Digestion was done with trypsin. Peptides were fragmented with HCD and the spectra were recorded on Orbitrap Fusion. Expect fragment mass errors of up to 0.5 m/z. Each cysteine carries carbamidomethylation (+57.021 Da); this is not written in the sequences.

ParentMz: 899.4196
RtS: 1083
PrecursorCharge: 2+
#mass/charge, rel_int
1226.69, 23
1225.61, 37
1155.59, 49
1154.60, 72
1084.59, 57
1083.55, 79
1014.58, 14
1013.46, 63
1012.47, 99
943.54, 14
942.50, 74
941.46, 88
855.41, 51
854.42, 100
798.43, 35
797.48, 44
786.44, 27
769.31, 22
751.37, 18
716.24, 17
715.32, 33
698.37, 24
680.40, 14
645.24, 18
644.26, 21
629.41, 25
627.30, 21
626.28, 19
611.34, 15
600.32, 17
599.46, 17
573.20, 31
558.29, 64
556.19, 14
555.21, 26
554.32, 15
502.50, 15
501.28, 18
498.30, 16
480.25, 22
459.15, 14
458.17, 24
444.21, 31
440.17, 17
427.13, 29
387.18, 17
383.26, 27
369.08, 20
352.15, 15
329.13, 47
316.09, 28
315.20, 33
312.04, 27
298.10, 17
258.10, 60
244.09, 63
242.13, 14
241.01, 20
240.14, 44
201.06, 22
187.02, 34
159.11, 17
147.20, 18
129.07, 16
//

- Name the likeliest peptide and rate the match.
  DAEQEAAAASGPAAGGEAPK
Estimated confidence: 99%

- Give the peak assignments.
  y1 (147.20) | y2 (244.09) | y3 (315.20) | y5 (501.28) | y6 (558.29) | y7 (629.41) | y9 (797.48) | y10 (854.42) | y11 (941.46) | y12 (1012.47) | y13 (1083.55) | y14 (1154.60) | y15 (1225.61) | b2 (187.02) | b3 (316.09) | b5 (573.20) | b6 (644.26) | b7 (715.32) | b8 (786.44) | y1-H2O (129.07) | y7-H2O (611.34) | b3-H2O (298.10) | b4-NH3 (427.13) | b5-H2O (555.21) | b6-H2O (626.28) | b6-NH3 (627.30) | b7-NH3 (698.37) | b8-NH3 (769.31) | a2 (159.11) | y4 or b4 (444.21) | b7 iso1 (716.24) | y10 iso1 (855.41) | y12 iso1 (1013.46) | y13 iso1 (1084.59) | y14 iso1 (1155.59) | y15 iso1 (1226.69)

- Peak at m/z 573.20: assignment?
  m/z 573.20 = b5; the first 5 residues (DAEQE), charge 1+.

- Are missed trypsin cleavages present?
  No site was missed.

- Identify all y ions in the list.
  y1, y2, y3, y5, y6, y7, y9, y10, y11, y12, y13, y14 and y15.